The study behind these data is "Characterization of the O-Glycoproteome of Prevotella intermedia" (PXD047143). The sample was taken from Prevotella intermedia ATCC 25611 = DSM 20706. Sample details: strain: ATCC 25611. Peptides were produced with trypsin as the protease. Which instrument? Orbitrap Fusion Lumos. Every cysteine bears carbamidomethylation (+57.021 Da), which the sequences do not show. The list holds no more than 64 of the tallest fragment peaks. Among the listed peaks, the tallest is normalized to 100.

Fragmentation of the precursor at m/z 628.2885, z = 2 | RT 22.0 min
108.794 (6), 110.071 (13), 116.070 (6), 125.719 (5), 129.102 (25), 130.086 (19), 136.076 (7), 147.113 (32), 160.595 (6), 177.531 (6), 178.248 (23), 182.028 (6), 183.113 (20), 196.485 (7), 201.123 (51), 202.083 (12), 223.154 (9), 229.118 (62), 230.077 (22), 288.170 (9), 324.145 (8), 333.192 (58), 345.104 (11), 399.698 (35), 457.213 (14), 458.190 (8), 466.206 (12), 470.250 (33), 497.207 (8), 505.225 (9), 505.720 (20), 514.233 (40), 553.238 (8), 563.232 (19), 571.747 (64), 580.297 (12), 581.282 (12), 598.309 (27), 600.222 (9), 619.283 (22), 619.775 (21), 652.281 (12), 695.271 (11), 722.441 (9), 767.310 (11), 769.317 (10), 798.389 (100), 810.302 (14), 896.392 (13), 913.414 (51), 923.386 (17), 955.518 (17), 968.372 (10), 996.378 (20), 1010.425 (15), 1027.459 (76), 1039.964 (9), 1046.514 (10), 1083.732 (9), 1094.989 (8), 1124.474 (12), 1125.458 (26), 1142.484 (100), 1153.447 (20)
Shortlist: {"IDNDGE(+14.02)QHWK": "90%"}
PTMs: methylation on E6; Chemical formula: C54H78N16O19; Precursor mass error: -0.4 ppm; Backbone bonds with an ion: 8 of 9; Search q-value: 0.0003; Neutral mass: 1254.562 Da; Order not fixed by the main ion series: G5-E6
Peaks accounted for: 110.071 -> imm H, 129.102 -> y1-H2O, 130.086 -> y1-NH3, 147.113 -> y1, 201.123 -> a2, 202.083 -> internal DN-CO, 229.118 -> b2, 230.077 -> internal DN, 324.145 -> internal HW, 333.192 -> y2, 345.104 -> internal DND, 399.698 -> y6^2, 457.213 -> y7^2, 458.190 -> b4, 466.206 -> internal GE(+14.02)QH, 470.250 -> y3, 505.225 -> y8-H2O^2, 505.720 -> y8-NH3^2, 514.233 -> y8^2, 563.232 -> y9-NH3^2, 571.747 -> y9^2, 580.297 -> y4-H2O, 581.282 -> y4-NH3, 598.309 -> y4, 619.283 -> p-H2O^2, 619.775 -> p-NH3^2, 798.389 -> y6, 896.392 -> y7-NH3, 913.414 -> y7, 923.386 -> b8, 1010.425 -> y8-NH3, 1027.459 -> y8, 1124.474 -> y9-H2O, 1125.458 -> y9-NH3, 1142.484 -> y9